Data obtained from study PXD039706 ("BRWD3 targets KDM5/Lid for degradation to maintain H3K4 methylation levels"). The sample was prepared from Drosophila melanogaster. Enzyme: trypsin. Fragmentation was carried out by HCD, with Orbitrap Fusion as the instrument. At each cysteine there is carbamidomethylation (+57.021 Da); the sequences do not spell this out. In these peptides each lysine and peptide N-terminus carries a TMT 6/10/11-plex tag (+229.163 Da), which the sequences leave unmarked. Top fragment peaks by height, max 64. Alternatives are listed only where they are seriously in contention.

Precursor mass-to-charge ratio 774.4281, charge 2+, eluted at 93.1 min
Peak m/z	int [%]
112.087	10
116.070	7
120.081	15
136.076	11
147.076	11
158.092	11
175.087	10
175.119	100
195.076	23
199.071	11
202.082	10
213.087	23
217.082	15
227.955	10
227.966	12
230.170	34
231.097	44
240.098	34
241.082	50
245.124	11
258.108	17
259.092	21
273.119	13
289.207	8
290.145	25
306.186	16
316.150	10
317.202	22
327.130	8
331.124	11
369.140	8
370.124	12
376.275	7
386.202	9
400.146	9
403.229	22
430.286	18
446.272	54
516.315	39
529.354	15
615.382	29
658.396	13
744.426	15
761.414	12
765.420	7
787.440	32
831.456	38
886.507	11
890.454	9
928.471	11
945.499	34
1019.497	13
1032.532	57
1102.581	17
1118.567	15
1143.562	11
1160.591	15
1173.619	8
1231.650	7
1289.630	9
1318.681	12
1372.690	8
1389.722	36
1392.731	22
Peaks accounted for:
175.119	y1 +R
446.272	y4 +ALS
761.414	y7 +VTD
890.454	y8 +E
1019.497	y9 +E
1118.567	y10 +V
1231.650	y11 +L
317.202	b1 +S
430.286	b2 +L
529.354	b3 +V
658.396	b4 +E
787.440	b5 +E
886.507	b6 +V
1102.581	b8 +TD
1173.619	b9 +A
158.092	y1-NH3
245.124	y2-NH3
289.207	a1
765.420	precursor-H2O²⁺
316.150	VTD internal
112.087	imm R-NH3
230.170	cleaved tag
Top candidate: SLVEEVTDALSR [secure, 99%]
Modifications: only the fixed ones
Chemical formula: C63[13C]4H115N16[15N]O24
Error: +0.7 ppm
Matched intensity: 35%
Bond coverage: 9 of 11
Order not shown by the fragments: T7-D8, L10-S11